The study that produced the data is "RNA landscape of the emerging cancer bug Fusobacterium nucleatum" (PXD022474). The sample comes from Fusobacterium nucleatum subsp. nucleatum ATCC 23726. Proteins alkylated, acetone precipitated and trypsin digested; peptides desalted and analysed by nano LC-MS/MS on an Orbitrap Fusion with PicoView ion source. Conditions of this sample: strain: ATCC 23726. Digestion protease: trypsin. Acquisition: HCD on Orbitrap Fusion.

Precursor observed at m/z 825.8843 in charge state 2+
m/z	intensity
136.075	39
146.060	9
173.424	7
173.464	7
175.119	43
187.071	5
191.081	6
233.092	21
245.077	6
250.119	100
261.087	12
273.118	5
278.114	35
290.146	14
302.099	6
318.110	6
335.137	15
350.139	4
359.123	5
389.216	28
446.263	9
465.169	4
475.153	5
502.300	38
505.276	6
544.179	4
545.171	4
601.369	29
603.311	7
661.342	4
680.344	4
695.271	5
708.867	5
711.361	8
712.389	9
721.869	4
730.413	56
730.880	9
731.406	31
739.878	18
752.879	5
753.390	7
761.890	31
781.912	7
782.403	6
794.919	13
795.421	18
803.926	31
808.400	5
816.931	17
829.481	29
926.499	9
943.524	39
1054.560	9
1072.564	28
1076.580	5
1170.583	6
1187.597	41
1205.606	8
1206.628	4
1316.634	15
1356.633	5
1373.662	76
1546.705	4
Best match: NYGEDENVEVIVDR
ID confidence: firm, 99%
Elemental formula: C69H107N19O28; Monoisotopic mass: 1649.7533 Da; Mass error: +0.5 ppm; Share of listed intensity explained: 66%; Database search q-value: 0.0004; Organism: Fusobacterium nucleatum; Neutral mass: 1649.754 Da
Annotation:
175.119,y(1)
290.146,y(2)
389.216,y(3)
502.300,y(4)
601.369,y(5)
730.413,y(6)
829.481,y(7)
943.524,y(8)
1072.564,y(9)
1187.597,y(10)
1316.634,y(11)
1373.662,y(12)
278.114,b(2)
335.137,b(3)
273.118,y(2)-NH3
926.499,y(8)-NH3
1054.560,y(9)-H2O
1356.633,y(12)-NH3
261.087,b(2)-NH3
318.110,b(3)-NH3
250.119,a(2)
187.071,internal GE
245.077,internal ED
302.099,internal GED
359.123,internal DEN
136.075,immonium Y